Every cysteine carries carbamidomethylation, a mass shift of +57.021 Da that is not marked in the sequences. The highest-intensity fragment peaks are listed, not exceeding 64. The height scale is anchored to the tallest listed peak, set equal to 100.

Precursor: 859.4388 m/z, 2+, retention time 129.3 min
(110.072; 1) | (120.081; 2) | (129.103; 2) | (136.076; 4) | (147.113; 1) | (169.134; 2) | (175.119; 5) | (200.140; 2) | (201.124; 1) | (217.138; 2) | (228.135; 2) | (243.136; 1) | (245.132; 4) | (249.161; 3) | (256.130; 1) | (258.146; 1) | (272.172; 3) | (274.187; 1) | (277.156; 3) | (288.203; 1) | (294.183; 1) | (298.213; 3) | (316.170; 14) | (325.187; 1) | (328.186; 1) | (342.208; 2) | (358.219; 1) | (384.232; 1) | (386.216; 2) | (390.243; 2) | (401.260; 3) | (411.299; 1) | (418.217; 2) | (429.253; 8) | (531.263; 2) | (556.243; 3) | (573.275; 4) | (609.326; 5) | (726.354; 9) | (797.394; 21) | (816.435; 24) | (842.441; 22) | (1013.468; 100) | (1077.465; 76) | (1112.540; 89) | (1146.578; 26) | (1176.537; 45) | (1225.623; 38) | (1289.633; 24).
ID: LMALLVSEAQEM[Oxidation]NPR, probability 0.99
Formula: C72H124N20O24S2; Theoretical neutral mass: 1716.8539 Da; Precursor mass error: +5.3 ppm; Cleavages seen: 8 of 14; From protein: N-acetylgalactosaminide beta-1,3-galactosyltransferase (BN1205_091825, A0A125YWA4); Protein positions: 165-179; Protein's organism: Toxoplasma gondii; Observed mass: 1716.863 Da
Peak identities: 175.119 is y1; 272.172 is y2; 386.216 is y3; 1077.465 is y9; 1176.537 is y10; 245.132 is b2; 316.170 is b3; 429.253 is b4; 726.354 is y6-64; 797.394 is y7-64; 1013.468 is y9-64; 1112.540 is y10-64; 1225.623 is y11-64; 217.138 is a2; 401.260 is a4; 298.213 is internal ALL

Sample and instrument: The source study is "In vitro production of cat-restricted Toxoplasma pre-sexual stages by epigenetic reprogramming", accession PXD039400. Species listed for the study: Homo sapiens and Toxoplasma gondii RH. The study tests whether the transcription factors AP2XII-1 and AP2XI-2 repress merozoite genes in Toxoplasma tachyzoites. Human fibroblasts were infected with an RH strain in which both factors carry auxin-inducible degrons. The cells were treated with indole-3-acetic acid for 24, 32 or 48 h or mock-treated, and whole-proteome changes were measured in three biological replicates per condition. The sample: strain: RH AP2XII-1 mAID / AP2XI-2 mAID; material: infected human foreskin fibroblast cells; genotype: AP2XII-1 and AP2XI-2 conditional double knockdown (auxin-inducible degron); treatment: indole-3-acetic acid (AP2 depletion); time: 48 h; medium: DMEM with 10% fetal bovine serum. Proteolysis: trypsin. What were the spectra measured on? Q Exactive HF.